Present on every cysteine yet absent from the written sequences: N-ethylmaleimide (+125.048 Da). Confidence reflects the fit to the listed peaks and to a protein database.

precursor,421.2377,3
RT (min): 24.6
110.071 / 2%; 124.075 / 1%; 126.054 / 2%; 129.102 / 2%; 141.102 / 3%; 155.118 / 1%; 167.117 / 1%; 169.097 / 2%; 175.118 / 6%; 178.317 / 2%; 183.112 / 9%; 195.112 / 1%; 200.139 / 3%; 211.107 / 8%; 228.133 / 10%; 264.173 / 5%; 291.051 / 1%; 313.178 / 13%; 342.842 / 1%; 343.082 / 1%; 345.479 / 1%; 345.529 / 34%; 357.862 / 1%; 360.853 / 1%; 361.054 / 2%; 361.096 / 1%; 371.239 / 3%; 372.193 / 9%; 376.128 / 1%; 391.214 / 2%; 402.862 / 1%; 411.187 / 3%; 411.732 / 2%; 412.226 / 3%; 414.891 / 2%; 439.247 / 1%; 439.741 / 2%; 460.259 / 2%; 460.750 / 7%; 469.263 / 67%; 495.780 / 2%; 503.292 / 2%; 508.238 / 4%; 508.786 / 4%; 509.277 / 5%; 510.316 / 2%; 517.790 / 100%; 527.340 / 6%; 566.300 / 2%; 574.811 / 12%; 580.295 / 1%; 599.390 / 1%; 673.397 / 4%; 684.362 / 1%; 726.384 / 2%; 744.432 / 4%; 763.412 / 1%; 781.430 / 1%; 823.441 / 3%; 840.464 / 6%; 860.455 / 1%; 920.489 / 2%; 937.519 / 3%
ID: INPPPTDRPVR, 99%
Mods: none; Theoretical neutral mass: 1260.6939 Da; Precursor error: -2.1 ppm; Cleavages seen: 7 of 10
Fragment assignments: 167.117 is int. PP-CO | 175.118 is y1 | 195.112 is int. PP | 200.139 is a2 | 211.107 is b2-NH3 | 228.133 is b2 | 264.173 is y4++ | 313.178 is y8+++ | 345.529 is y9+++ | 371.239 is y3 | 411.187 is int. PPTD | 411.732 is y7-H2O++ | 412.226 is y7-NH3++ | 460.259 is y8-H2O++ | 460.750 is y8-NH3++ | 469.263 is y8++ | 508.238 is int. PPPTD | 508.786 is y9-H2O++ | 509.277 is y9-NH3++ | 510.316 is y4-NH3 | 517.790 is y9++ | 527.340 is y4 | 566.300 is y10-NH3++ | 574.811 is y10++ | 726.384 is y6-NH3 | 823.441 is y7-NH3 | 840.464 is y7 | 920.489 is y8-NH3 | 937.519 is y8

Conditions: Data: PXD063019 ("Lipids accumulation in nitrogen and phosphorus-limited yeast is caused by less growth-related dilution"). Species in the dataset: Yarrowia lipolytica and Rhodotorula toruloides. Cryomilled cells lysed in SDS, reduced, NEM-alkylated, methanol-chloroform precipitated, UPS2 spiked, LysC/trypsin digested, medium-pH reverse-phase fractionated into 24 fractions; label-free DDA on nLC-1200 with Orbitrap Fusion Lumos, 90-min gradient. The sample: strain: IFO0880; material: cells; method: label-free data-dependent acquisition, Orbitrap Fusion Lumos. For digestion, trypsin was used. Spectra were acquired by HCD fragmentation.